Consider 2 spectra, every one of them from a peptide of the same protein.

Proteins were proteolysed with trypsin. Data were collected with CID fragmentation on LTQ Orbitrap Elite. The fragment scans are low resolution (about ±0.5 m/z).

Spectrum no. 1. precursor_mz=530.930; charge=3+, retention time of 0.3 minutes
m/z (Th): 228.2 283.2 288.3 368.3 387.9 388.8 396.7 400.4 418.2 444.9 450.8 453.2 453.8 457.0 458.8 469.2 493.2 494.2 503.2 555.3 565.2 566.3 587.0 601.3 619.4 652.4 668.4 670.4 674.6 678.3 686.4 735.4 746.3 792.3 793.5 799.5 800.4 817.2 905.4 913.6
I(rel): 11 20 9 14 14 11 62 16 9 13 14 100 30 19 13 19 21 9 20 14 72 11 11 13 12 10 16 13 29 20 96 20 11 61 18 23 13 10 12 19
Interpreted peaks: y3+ +QDR = 418.2; y4+ +M(+15.99) = 565.2; y4++ = 283.2; y5+ +I = 678.3; y6+ +G = 735.4; y6++ = 368.3; y7+ +G = 792.3; y7++ = 396.7; y8+ +I = 905.4; y8++ = 453.2; y12++ = 674.6; b6+ = 686.4; b7+ +I = 799.5; b7++ = 400.4; b9+ +GG = 913.6; y7-H2O++ = 387.9; b6-H2O+ = 668.4; y4+ isotope = 566.3; y7+ isotope = 793.5; b7+ isotope = 800.4
Interpretation: DQETLVIGGIM(+15.99)QDR [0.99]

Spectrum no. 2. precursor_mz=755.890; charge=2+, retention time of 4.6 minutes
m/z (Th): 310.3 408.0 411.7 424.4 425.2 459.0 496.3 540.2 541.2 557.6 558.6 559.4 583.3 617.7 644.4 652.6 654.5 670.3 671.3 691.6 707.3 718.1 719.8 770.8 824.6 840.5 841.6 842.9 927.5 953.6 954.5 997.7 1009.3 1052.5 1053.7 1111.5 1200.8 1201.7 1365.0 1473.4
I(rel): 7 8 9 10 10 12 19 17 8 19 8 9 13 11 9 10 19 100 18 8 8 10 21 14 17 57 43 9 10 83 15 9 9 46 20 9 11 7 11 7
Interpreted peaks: y2+ +YK = 310.3; y4+ +AD = 496.3; y5+ +S = 583.3; y6+ +S = 670.3; y8+ +VA = 840.5; y9+ +I = 953.6; y10+ +V = 1052.5; b6-H2O+ = 540.2; b7-NH3+ = 654.5; b9-NH3+ = 824.6; b11-H2O+ = 997.7; y9+ isotope = 954.5; y10+ isotope = 1053.7
Interpretation: GSNSLVIVASSADYK [0.99]

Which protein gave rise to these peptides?
General secretion pathway protein D (gspD, Q1D9E0, Myxococcus xanthus).

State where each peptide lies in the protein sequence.
GSNSLVIVASSADYK (404-418), DQETLVIGGIMQDR (653-666).

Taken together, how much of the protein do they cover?
29/863 residues (3%).